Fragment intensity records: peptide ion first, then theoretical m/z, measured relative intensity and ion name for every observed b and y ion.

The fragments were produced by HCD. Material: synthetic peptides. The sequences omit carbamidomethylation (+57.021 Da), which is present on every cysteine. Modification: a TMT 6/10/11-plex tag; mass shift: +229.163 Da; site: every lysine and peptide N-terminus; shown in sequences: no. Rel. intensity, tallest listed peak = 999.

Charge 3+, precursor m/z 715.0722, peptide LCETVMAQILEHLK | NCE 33
313.713 619 [y3^2+] / 343.254 90 [b1] /
376.276 909 [y1] / 434.776 210 [y5^2+] /
489.360 989 [y2] / 491.318 210 [y6^2+] /
626.419 959 [y3] / 632.328 100 [b3] /
733.375 400 [b4] / 755.461 879 [y4] /
756.445 270 [y11^2+] / 827.928 70 [b12^2+] /
832.444 999 [b5] / 868.545 539 [y5] /
963.484 609 [b6] / 981.629 220 [y6] /
1034.521 559 [b7] / 1162.580 779 [b8]

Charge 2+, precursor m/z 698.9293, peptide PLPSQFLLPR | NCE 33
175.119 130 [y1] / 272.172 340 [y2] /
327.223 50 [b1] / 385.256 70 [y3] /
440.307 999 [b2] / 479.279 40 [y8^2+] /
498.340 40 [y4] / 624.392 50 [b4] /
645.408 40 [y5] / 752.450 250 [b5] /
773.467 30 [y6] / 860.499 30 [y7] /
899.519 260 [b6] / 957.552 729 [y8] /
1012.603 250 [b7] / 1070.636 100 [y9] /
1125.687 250 [b8]

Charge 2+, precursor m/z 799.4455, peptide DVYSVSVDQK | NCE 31
345.197 340 [b1] / 376.276 160 [y1] /
444.266 350 [b2] / 504.334 999 [y2] /
607.329 300 [b3] / 619.361 220 [y3] /
694.361 250 [b4] / 718.430 120 [y4] /
793.429 280 [b5] / 805.462 440 [y5] /
880.461 140 [b6] / 904.530 150 [y6] /
979.530 80 [b7] / 991.562 290 [y7] /
1094.557 769 [b8] / 1154.625 290 [y8] /
1222.615 70 [b9] / 1253.694 150 [y9]

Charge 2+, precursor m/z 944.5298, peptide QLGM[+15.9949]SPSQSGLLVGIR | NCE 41
175.119 390 [y1] / 288.203 30 [y2] /
345.224 120 [y3] / 358.229 999 [b1] /
444.293 90 [y4] / 471.313 250 [b2] /
515.306 20 [y10^2+] / 528.334 290 [b3] /
557.377 60 [y5] / 675.370 50 [b4] /
727.482 100 [y7] / 762.402 60 [b5] /
814.515 70 [y8] / 942.573 50 [y9] /
946.487 10 [b7] / 1029.605 30 [y10] /
1126.658 280 [y11] / 1213.690 100 [y12] /
1218.599 10 [b10]

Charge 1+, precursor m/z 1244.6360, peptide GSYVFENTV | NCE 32
287.192 90 [b1] / 374.224 270 [b2] /
537.287 889 [b3] / 636.355 999 [b4] /
783.424 500 [b5] / 912.466 509 [b6] /
1026.509 290 [b7] / 1127.557 100 [b8]

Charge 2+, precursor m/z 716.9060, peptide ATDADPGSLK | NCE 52
301.207 719 [b1] / 376.276 649 [y1] /
402.255 200 [b2] / 489.360 120 [y2] /
517.282 999 [b3] / 588.319 130 [b4] /
633.413 90 [y4] / 703.346 480 [b5] /
730.466 260 [y5]